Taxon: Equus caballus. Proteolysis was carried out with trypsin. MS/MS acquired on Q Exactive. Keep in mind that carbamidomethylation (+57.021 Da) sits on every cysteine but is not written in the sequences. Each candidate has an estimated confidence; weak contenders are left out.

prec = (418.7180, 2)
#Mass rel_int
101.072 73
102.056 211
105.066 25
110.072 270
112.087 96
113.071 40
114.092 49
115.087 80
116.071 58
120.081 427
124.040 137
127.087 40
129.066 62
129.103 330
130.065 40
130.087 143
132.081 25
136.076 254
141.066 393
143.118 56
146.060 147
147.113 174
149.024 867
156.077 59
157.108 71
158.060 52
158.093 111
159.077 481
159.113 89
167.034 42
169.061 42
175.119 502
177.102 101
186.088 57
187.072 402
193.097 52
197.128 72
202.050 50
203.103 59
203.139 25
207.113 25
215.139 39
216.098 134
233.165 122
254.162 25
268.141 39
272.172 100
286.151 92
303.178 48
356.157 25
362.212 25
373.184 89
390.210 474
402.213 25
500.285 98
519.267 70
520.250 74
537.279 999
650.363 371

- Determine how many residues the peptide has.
  7 residues.

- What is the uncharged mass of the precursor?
  835.421 Da, obtained as 2 × (m/z − 1.00728).

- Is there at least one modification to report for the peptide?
  Negative.

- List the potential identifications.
  GEIFSQR, near certain, 99%

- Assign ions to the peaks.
  101.072 is imm Q, 102.056 is imm E, 112.087 is imm R-NH3, 120.081 is imm F, 157.108 is y1-H2O, 158.093 is y1-NH3, 159.077 is a2, 169.061 is b2-H2O, 175.119 is y1, 187.072 is b2, 216.098 is internal SQ, 286.151 is y2-NH3, 303.178 is y2, 373.184 is y3-NH3, 390.210 is y3, 519.267 is y4-H2O, 520.250 is y4-NH3, 537.279 is y4, 650.363 is y5

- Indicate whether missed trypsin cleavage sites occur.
  Missed sites: 0.

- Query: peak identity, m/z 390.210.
  The peak at m/z 390.210 comes from y3, that is, the last 3 residues (SQR), charge 1+.